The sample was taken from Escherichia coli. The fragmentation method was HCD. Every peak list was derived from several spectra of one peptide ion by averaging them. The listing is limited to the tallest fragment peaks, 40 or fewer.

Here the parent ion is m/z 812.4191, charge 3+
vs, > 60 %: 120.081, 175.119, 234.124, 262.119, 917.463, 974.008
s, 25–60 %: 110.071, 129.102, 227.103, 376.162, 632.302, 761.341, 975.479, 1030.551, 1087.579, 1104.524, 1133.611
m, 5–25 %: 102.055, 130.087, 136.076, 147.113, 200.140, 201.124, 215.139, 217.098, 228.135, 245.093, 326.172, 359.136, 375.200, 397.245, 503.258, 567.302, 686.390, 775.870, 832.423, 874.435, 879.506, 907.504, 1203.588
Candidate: NFNLLGLLPEVVETIEEQAER plus a sodium ion in place of a proton (+21.982 Da), site not determined
Chance of being right: 0.99
Marked peaks:
y1 175.119
Imm-F 120.081
b2 262.119
y16(2+) 917.463
a2 234.124
y17(2+) 974.008
b3 376.162
y6 761.341
y8 975.479
y5 632.302
y19(2+) 1087.579
y18(2+) 1030.551
y9 1104.524
b10 1133.611
y7 874.435
y4 503.258
y13(2+) 775.870
b2-NH3 245.093
int. NL-CO 200.140
int. NL 228.135
Imm-E 102.055
y14(2+) 832.423
y3 375.200
y10 1203.588
b3-NH3 359.136
int. TI 215.139